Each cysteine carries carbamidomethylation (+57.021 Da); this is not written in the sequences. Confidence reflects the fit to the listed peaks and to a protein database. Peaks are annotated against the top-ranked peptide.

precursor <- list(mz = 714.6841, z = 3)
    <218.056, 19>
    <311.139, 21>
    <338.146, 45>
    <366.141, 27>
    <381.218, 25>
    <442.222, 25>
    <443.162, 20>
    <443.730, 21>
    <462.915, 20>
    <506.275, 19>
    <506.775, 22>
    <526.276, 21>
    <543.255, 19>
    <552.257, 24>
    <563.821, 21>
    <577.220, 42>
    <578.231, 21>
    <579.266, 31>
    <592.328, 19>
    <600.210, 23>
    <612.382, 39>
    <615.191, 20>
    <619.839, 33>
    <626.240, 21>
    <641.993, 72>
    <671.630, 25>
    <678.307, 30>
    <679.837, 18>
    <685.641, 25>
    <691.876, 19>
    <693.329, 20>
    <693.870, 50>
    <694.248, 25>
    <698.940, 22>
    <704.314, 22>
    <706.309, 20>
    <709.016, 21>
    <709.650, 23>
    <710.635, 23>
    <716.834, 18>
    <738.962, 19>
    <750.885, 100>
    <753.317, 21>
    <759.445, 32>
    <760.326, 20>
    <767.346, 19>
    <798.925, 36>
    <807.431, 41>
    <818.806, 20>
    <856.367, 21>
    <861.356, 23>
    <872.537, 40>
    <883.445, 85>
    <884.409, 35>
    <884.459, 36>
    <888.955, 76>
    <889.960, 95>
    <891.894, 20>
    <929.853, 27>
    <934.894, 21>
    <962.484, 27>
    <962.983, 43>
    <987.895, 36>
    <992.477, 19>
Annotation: y15²⁺ = 750.885, y9 = 883.445, y17²⁺ = 888.955, y18³⁺ = 641.993, a2 = 338.146, y18²⁺+i = 962.983, y16²⁺ = 807.431, y16-NH3²⁺ = 798.925, y13²⁺ = 619.839, y18²⁺ = 962.484, b2 = 366.141, y9²⁺ = 442.222, y10²⁺+i = 506.775, p-NH3³⁺ = 709.016, y10²⁺ = 506.275
Suggested sequence: W[+31.9898]FYIDFGGLKPAGSEPTPK (40%); alternatively another sequence or form (60%)
Measured neutral mass: 2141.030 Da

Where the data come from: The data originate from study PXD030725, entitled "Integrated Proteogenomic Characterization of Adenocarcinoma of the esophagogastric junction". The sample was prepared from Homo sapiens. Conditions of this sample: material: esophagogastric junction tissue. Digest: trypsin. Which instrument? autoflex.